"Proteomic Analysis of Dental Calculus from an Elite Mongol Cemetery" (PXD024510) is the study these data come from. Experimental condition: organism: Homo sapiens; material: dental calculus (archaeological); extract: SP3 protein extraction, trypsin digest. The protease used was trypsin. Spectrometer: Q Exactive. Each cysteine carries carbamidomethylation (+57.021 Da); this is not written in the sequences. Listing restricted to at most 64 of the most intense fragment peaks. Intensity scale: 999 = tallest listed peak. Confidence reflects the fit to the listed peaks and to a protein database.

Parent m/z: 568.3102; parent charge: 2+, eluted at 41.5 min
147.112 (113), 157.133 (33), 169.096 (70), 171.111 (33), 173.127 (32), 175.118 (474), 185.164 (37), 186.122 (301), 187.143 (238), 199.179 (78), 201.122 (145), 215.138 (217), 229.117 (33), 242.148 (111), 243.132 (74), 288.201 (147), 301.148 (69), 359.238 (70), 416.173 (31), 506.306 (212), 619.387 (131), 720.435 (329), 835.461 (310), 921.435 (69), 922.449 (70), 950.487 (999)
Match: GKDDTLFALR
Assignment confidence: very high, 99%
Elemental formula: C50H82N14O16
Precursor error: +2.2 ppm
Backbone bonds with an ion: 8 of 9
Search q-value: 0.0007
Measured neutral mass: 1134.606 Da
Order taken from the database: G1-K2
Matched peaks: 175.118 y1+ +R, 288.201 y2+ +L, 359.238 y3+ +A, 506.306 y4+ +F, 619.387 y5+ +L, 720.435 y6+ +T, 835.461 y7+ +D, 950.487 y8+ +D, 186.122 b2+ +GK, 301.148 b3+ +D, 416.173 b4+ +D, 169.096 b2-NH3+, 187.143 TL-CO internal, 215.138 TL internal